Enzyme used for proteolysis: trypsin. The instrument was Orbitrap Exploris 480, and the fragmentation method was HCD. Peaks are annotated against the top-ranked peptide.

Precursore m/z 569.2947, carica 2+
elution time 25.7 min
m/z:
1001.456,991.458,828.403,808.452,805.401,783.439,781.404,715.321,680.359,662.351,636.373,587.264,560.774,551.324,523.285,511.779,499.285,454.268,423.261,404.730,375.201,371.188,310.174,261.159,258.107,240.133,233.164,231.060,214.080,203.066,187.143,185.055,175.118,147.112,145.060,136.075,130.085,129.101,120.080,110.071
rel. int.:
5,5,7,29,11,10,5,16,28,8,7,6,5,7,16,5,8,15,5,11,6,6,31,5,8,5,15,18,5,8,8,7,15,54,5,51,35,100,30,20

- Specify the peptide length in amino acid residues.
  The peptide has 9 residues.

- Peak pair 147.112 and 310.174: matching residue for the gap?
  gap=163.062; residue=tyrosine (Y); residue mass=163.063

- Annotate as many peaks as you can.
  147.112 -> y1 +K | 310.174 -> y2 +Y | 423.261 -> y3 +I | 680.359 -> y5 +EQ | 808.452 -> y6 +K | 404.730 -> y6++ | 454.268 -> y7++ +V | 511.779 -> y8++ +D | 231.060 -> b2 +DD | 587.264 -> b5 +VKE | 715.321 -> b6 +Q | 828.403 -> b7 +I | 991.458 -> b8 +Y | 129.101 -> y1-H2O | 130.085 -> y1-NH3 | 662.351 -> y5-H2O | 203.066 -> a2 | 560.774 -> parent-NH3++ | 258.107 -> EQ internal | 371.188 -> EQI internal | 499.285 -> KEQI internal | 136.075 -> imm(Y)

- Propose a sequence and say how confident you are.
  1. DDVKEQIYK (confidence 90%)